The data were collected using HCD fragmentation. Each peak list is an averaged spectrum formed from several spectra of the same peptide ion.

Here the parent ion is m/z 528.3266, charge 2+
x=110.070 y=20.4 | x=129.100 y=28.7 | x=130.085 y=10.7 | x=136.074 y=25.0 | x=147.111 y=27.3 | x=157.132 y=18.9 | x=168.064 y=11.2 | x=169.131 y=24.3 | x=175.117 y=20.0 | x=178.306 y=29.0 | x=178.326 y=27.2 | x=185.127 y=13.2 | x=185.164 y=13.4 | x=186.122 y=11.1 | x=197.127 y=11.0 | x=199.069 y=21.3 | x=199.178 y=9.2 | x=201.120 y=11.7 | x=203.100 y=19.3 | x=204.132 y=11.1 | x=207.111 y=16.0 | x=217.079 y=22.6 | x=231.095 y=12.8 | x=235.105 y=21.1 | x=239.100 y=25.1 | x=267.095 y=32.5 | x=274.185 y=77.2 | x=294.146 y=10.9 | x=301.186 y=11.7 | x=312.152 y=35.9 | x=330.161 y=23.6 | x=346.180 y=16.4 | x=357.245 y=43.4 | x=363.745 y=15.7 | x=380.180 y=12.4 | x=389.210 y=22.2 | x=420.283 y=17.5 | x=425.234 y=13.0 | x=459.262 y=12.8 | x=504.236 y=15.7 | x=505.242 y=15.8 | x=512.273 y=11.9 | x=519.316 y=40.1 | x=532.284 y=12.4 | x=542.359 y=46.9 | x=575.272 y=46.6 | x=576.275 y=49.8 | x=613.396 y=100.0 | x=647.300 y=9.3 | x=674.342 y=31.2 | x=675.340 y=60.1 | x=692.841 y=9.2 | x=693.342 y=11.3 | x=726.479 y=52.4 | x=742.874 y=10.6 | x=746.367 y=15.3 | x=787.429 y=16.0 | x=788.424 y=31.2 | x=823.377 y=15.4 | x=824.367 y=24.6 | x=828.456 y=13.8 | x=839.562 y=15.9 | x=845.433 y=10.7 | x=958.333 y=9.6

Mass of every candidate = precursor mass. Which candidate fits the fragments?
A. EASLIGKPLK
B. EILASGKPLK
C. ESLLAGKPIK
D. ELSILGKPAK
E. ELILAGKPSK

Option C, ESLLAGKPIK.

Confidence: very high, 99%
Matched peaks:
129.10	y1-H2O
130.09	y1-NH3
147.11	y1
199.07	b2-H2O
217.08	b2
312.15	b3-H2O
330.16	b3
357.25	y3
363.75	y7²⁺
420.28	y8²⁺
425.23	b4-H2O
519.32	precursor-H2O²⁺
542.36	y5
613.40	y6
726.48	y7
839.56	y8